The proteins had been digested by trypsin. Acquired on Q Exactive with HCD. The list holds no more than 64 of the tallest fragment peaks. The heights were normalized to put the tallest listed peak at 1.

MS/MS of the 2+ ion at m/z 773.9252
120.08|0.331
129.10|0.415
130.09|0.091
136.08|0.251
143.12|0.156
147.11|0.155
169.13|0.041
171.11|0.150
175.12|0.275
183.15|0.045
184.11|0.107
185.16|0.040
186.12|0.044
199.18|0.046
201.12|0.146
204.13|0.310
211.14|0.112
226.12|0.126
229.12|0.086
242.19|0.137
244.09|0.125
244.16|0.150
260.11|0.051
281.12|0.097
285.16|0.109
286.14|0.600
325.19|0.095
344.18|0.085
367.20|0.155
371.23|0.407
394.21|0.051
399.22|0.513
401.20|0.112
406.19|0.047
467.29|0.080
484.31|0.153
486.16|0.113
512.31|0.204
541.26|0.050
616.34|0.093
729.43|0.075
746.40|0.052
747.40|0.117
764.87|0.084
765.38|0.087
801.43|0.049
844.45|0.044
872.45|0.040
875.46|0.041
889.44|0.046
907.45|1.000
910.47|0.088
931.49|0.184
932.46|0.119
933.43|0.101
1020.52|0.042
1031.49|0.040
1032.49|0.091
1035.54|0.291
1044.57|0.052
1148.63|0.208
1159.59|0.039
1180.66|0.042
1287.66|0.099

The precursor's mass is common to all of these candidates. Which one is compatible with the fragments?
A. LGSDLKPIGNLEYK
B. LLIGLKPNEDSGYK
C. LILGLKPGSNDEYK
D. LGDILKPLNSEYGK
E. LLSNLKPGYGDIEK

D, namely LGDILKPLNSEYGK. Count of matched b and y ions: 2 for A, 3 for B, 1 for C, 11 for D and 1 for E.

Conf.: high
Peak annotations: y8 (907.45), b3 (286.14), b4 (399.22), y1-18 (129.10), a4 (371.23), y2 (204.13), y9 (1035.54), Y immonium (136.08), y10 (1148.63), b5 (512.31), a2 (143.12), y1 (147.11), y3 (367.20), a5 (484.31), b2 (171.11), internal DI-28 (201.12), internal LK (242.19), internal PL (211.14), internal PLN (325.19), y1-17 (130.09), internal DI (229.12), internal PLNSE (541.26), y8-18 (889.44), internal PL-28 (183.15), y2-18 (186.12), b11 (1180.66)